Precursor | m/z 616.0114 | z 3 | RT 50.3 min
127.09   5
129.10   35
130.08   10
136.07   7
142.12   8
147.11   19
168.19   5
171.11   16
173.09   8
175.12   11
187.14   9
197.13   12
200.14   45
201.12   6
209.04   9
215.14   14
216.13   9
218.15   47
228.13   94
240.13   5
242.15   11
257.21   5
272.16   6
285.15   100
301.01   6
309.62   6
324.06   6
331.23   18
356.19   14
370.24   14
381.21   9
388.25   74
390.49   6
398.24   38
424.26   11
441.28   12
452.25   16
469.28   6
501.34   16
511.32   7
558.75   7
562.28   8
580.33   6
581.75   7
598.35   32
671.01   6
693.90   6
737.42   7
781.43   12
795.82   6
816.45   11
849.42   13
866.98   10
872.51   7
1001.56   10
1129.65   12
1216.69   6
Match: ITASSGLSKEEVEKLVR (90%)
Mods: none
Elemental formula: C79H140N22O28
Calculated monoisotopic mass: 1845.0207 Da
Precursor error: -4.5 ppm
Share of listed intensity explained: 14%
Bonds covered: 9 of 16
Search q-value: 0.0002
Protein match: Chaperone protein DnaK (dnaK, A0A0K2GDF1)
Taxon: Nitrospira moscoviensis
Neutral mass: 1845.012 Da
Peaks accounted for:
ion	m/z
y1	175.12
a2	187.14
b2-18	197.13
b2	215.14
y3-17	370.24
y12^2	693.90
y13^2	737.42
y15^2	816.45
y16^2	866.98
y7	872.51
y8	1001.56
y9	1129.65
y10	1216.69

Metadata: Source organism: Nitrospira moscoviensis. Recorded for this sample: run type: fraction series; strain: M-1; genome: NZ_CP011801.1; material: cells; medium: NOB mineral salts medium with nitrite; setting: membrane bioreactor, steady state; extract: soluble protein fraction, high pH reversed-phase fractionated; fraction: high pH fraction 5. Enzyme used for proteolysis: trypsin. Run on Q Exactive.